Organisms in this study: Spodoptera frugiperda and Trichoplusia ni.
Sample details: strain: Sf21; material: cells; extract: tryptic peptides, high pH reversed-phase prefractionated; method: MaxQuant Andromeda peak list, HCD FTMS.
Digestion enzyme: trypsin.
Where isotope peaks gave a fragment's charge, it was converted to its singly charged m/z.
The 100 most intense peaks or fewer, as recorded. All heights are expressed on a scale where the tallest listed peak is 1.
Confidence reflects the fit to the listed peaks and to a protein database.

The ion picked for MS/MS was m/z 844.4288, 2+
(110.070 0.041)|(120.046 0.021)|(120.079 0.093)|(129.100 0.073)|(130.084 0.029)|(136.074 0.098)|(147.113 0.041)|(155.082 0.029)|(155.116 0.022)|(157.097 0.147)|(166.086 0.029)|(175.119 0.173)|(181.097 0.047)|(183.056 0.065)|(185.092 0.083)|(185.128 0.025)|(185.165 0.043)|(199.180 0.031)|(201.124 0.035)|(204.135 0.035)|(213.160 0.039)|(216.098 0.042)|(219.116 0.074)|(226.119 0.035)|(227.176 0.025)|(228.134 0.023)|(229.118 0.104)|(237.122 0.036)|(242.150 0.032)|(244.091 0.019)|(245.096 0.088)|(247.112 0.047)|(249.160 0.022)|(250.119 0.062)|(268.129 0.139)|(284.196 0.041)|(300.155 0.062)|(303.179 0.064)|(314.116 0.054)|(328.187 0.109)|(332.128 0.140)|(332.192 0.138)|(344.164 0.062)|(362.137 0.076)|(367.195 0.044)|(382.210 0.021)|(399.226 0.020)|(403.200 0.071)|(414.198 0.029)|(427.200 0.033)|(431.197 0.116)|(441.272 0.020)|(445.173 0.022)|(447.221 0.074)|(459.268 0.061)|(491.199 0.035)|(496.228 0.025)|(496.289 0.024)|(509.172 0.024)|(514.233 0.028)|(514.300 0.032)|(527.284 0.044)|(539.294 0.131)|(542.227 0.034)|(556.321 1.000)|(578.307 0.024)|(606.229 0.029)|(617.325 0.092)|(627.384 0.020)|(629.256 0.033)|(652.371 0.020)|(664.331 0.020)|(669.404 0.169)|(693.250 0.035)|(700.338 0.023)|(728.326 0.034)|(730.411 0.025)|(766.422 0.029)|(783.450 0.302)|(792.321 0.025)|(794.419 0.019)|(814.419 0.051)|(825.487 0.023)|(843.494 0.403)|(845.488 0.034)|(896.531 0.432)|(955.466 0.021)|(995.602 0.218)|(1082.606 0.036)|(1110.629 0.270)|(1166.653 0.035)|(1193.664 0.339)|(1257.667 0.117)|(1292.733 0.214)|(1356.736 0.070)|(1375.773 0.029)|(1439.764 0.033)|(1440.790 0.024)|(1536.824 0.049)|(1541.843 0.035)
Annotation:
  155.082 internal PG
  157.097 a(2)
  175.119 y(1)
  185.092 b(2)
  185.165 internal VL-CO
  213.160 internal VL
  219.116 internal M(ox)V-CO
  228.134 internal LN
  245.096 internal PM(ox)
  247.112 internal M(ox)V
  268.129 b(3)-CH4SO
  303.179 y(2)
  314.116 b(3)-H2O
  328.187 internal DVL
  332.128 b(3)
  344.164 internal PM(ox)V
  362.137 internal VM(ox)D
  382.210 internal NIPG
  403.200 a(4)
  431.197 b(4)
  459.268 y(4)
  491.199 internal PM(ox)VM(ox)
  509.172 internal M(ox)VM(ox)D
  514.233 b(5)-CH4SO
  539.294 y(5)-NH3
  556.321 y(5)
  606.229 internal PM(ox)VM(ox)D
  669.404 y(6)
  728.326 b(7)-CH4SO
  766.422 y(7)-NH3
  783.450 y(7)
  792.321 b(7)
  896.531 y(8)
  995.602 y(9)
  1110.629 y(10)
  1193.664 y(11)-CH4SO
  1257.667 y(11)
  1292.733 y(12)-CH4SO
  1356.736 y(12)
  1439.764 y(13)-CH4SO
  1536.824 y(14)-CH4SO
Suggested sequence: SPM(ox)VM(ox)DVLNIPGVQR
Estimated confidence: very strong, 99%
Modified residues: oxidation on M3 and oxidation on M5
Theoretical neutral mass: 1686.8433 Da
Bond coverage: 12 of 14
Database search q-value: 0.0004
Measured neutral mass: 1686.843 Da